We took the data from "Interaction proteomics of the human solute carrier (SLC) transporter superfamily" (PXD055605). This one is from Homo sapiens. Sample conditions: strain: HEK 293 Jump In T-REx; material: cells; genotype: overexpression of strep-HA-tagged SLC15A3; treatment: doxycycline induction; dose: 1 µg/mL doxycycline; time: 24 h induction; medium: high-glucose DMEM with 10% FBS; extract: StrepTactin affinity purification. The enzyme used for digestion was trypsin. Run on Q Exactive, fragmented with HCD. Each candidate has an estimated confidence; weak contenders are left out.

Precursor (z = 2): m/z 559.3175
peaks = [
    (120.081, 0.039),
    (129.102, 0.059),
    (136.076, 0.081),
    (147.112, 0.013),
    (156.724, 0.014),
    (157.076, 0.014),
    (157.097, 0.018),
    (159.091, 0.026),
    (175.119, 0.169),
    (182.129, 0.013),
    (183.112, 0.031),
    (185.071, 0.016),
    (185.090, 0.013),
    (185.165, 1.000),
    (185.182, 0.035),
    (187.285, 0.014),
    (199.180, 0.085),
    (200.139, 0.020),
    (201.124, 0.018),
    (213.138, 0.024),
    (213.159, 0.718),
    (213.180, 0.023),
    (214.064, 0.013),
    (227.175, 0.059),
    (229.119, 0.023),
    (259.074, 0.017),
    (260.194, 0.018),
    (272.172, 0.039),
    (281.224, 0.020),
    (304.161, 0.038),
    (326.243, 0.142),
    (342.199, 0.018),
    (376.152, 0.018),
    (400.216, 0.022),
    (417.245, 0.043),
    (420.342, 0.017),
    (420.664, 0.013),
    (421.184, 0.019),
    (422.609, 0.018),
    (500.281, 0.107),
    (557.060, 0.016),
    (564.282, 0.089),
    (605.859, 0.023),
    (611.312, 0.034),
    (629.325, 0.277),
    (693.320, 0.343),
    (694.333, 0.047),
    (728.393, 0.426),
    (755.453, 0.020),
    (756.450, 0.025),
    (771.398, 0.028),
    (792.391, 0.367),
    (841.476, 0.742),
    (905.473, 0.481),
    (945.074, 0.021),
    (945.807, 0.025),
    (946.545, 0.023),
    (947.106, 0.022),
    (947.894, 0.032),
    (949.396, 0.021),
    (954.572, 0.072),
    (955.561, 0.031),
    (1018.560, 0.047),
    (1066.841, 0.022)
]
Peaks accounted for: y1 = 175.119 | y2 = 304.161 | y3 = 417.245 | y4 = 564.282 | y5 = 693.320 | y6 = 792.391 | y7 = 905.473 | y8 = 1018.560 | b2 = 213.159 | b3 = 326.243 | y3-NH3 = 400.216 | y4-CH4SO = 500.281 | y5-CH4SO = 629.325 | y6-CH4SO = 728.393 | y7-CH4SO = 841.476 | a2 = 185.165 | int(LL-CO) = 199.180 | int(VE-CO) = 201.124 | int(LL) = 227.175 | int(VE) = 229.119 | int(VEM[Oxidation]) = 376.152
Sequences that fit:
* VLLVEM[Oxidation]LER (high)
Modifications: oxidation on M6; Formula: C49H88N12O15S; Matched intensity: 83%; Cleavages seen: 8 of 8; Organism: Homo sapiens; Precursor neutral mass: 1116.620 Da